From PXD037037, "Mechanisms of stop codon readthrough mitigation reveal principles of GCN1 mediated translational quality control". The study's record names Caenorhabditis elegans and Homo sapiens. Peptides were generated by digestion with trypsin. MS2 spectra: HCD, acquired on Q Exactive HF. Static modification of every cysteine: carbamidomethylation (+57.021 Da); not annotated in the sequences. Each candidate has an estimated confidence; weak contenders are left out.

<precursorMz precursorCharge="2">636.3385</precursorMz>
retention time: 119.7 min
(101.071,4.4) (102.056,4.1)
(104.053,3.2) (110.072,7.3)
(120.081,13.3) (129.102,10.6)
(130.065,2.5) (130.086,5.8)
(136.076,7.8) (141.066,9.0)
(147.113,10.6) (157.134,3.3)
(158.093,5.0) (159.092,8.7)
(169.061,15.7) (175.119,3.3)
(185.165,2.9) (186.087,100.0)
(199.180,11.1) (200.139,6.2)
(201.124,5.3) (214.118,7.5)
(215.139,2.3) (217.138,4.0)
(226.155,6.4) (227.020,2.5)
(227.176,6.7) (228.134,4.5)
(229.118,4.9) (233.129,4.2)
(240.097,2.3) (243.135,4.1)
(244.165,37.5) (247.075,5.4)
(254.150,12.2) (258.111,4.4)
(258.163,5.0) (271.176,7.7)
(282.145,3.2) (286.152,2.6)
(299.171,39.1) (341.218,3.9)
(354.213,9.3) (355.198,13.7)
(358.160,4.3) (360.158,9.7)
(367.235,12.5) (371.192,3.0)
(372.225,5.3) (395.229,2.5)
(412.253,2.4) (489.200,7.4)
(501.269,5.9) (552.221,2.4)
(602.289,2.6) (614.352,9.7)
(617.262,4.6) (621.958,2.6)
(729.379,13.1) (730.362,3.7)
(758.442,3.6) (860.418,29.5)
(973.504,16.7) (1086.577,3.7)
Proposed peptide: ANLLMDLEQPK, 99%
Mods: none
Elemental formula: C55H94N14O18S
Theoretical neutral mass: 1270.6591 Da
Precursor error: +2.6 ppm
Share of listed intensity explained: 78%
Bonds covered: 9 of 10
Measured neutral mass: 1270.662 Da
Residues the ladder does not order: A1-N2
Identified fragments: 147.113 is y1, 244.165 is y2, 372.225 is y3, 501.269 is y4, 614.352 is y5, 729.379 is y6, 860.418 is y7, 973.504 is y8, 1086.577 is y9, 186.087 is b2, 299.171 is b3, 412.253 is b4, 129.102 is y1-H2O, 130.086 is y1-NH3, 226.155 is y2-H2O, 354.213 is y3-H2O, 355.198 is y3-NH3, 169.061 is b2-NH3, 282.145 is b3-NH3, 395.229 is b4-NH3, 158.093 is a2, 271.176 is a3, 199.180 is int LL-CO, 200.139 is int NL-CO, 201.124 is int DL-CO, 215.139 is int LE-CO, 227.176 is int LL, 228.134 is int NL, 229.118 is int DL, 240.097 is int EQ-H2O, 243.135 is int LE, 247.075 is int MD, 258.111 is int EQ, 341.218 is int NLL, 358.160 is int DLE, 360.158 is int LMD, 371.192 is int LEQ, 489.200 is int MDLE, 101.071 is imm. Q, 102.056 is imm. E, 104.053 is imm. M